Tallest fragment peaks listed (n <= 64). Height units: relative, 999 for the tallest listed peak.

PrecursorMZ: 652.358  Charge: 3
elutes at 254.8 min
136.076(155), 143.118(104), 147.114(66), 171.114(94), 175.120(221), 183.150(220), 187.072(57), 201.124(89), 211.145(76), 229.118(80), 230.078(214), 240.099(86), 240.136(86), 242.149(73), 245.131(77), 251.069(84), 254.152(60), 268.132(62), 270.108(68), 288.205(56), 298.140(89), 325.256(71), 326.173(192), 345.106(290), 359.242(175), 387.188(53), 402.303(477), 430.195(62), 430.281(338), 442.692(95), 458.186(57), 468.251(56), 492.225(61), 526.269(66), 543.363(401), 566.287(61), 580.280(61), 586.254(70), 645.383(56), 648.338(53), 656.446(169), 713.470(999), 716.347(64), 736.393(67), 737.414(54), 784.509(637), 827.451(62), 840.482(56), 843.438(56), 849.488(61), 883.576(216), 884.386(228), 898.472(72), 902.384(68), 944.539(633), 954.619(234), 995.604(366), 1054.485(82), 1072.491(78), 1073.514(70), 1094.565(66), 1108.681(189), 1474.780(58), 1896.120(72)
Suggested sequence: NDDIQGTASVAVAGLLAALR [0.60] / NDDIQGTASVAVAGILAALR [0.35]
The I/L forms fit the peaks equally well.
Neutral mass: 1954.052 Da
Matched peaks, taking the likeliest candidate: 143.118 internal VA-CO, 171.114 internal VA, 175.120 y1, 201.124 internal DI-CO, 229.118 internal DI, 230.078 b2, 242.149 internal IQ, 288.205 y2, 345.106 b3, 359.242 y3, 430.195 a4, 430.281 y4, 458.186 b4, 543.363 y5, 586.254 b5, 656.446 y6, 713.470 y7, 784.509 y8, 883.576 y9, 884.386 b9-H2O, 902.384 b9, 954.619 y10, 1054.485 b11-H2O, 1072.491 b11

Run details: The sample originates from Homo sapiens. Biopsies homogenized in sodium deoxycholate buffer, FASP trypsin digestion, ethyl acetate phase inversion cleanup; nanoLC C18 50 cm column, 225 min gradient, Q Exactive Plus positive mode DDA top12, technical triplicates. Sample details: material: colon mucosa biopsy (sigmoid); clinical group: ulcerative colitis (non-inflamed tissue); method: nanoLC C18, Q Exactive Plus, positive DDA, label-free. Fragmentation method: HCD.